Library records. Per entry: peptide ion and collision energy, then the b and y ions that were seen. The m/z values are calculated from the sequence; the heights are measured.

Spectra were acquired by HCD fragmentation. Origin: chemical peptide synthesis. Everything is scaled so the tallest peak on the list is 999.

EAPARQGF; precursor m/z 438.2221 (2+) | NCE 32
166.086 170 y1
201.087 70 b2
223.108 60 y2
338.182 999 y6^2+
351.166 20 y3
507.267 280 y4
578.305 709 y5
675.357 839 y6
746.394 20 y7

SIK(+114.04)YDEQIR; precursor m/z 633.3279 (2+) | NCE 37
175.119 280 y1
201.123 100 b2
288.203 70 y2
416.262 90 y3
443.261 110 b3
533.270 50 y7^2+
545.304 370 y4
660.331 480 y5
823.394 999 y6
1065.532 490 y7

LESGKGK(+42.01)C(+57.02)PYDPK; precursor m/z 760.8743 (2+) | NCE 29
147.113 50 y1
243.134 60 b2
244.166 999 y2
330.166 20 b3
359.193 30 y3
515.282 40 b5
572.304 10 b6
596.295 30 y10^2+
619.309 60 y5
639.811 150 y11^2+
704.332 30 y12^2+
742.409 90 b7
779.339 50 y6
902.440 90 b8
949.445 10 y7
1006.466 130 y8
1134.561 10 y9
1162.556 30 b10
1277.583 699 b11
1278.615 160 y11

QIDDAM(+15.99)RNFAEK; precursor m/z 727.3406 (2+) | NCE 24
147.113 591 y1
242.150 464 b2
276.155 535 y2
347.193 464 y3
472.204 520 b4
491.742 253 y8^2+
494.261 141 y4
549.256 774 y9^2+
589.767 211 b10^2+
606.769 506 y10^2+
654.288 999 b11^2+
663.311 591 y11^2+
982.477 886 y8
1097.504 408 y9
1178.526 844 b10
1212.531 830 y10
1307.568 563 b11

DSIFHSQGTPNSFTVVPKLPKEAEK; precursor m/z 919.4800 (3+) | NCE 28
147.113 50 y1
276.155 50 y2
316.150 75 b3
347.193 75 y3
463.219 50 b4
476.235 50 y4
520.311 425 y9^2+
569.845 125 y10^2+
592.770 25 b11^2+
600.278 175 b5
636.286 150 b12^2+
669.903 75 y12^2+
687.310 100 b6
701.383 325 y6
709.820 50 b13^2+
760.344 175 b14^2+
809.878 50 b15^2+
814.467 250 y7
815.368 75 b7
859.413 50 b16^2+
872.390 50 b8
892.501 200 y16^2+
942.562 75 y8
943.025 25 y17^2+
971.536 125 y18^2+
973.437 275 b9
1028.529 25 b19^2+
1035.565 75 y19^2+
1039.615 999 y9
1079.081 250 y20^2+
1138.683 175 y10
1147.611 100 y21^2+
1221.145 25 y22^2+
1237.751 50 y11
1271.565 25 b12
1338.799 50 y12

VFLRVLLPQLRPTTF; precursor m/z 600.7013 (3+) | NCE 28
166.086 310 y1
247.144 40 b2
267.134 60 y2
308.202 20 b5^2+
364.745 90 b6^2+
421.287 50 b7^2+
465.234 60 y4
480.269 999 y8^2+
516.329 30 b4
536.811 40 y9^2+
615.398 50 b5
621.336 90 y5
668.435 120 b11^2+
720.938 20 y12^2+
728.482 300 b6
734.420 230 y6
767.485 130 b13^2+
777.480 190 y13^2+
818.009 360 b14^2+
841.566 699 b7
851.014 120 y14^2+
862.478 120 y7
959.531 490 y8
1066.677 20 b9
1072.615 30 y9